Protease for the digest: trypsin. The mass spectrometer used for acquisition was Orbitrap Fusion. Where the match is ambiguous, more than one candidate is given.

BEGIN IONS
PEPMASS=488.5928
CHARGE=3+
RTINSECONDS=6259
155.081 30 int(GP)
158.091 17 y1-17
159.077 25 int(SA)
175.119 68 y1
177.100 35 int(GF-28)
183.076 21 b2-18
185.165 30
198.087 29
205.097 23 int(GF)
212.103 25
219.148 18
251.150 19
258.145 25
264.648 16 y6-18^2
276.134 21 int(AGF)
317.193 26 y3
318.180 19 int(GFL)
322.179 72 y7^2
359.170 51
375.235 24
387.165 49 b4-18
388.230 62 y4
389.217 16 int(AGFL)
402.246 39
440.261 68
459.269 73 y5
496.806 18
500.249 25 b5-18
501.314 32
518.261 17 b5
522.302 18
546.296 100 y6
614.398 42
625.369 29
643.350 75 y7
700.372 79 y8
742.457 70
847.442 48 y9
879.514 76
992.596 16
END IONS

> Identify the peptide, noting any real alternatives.
1) EAGFLVFGPSAAAAR 99%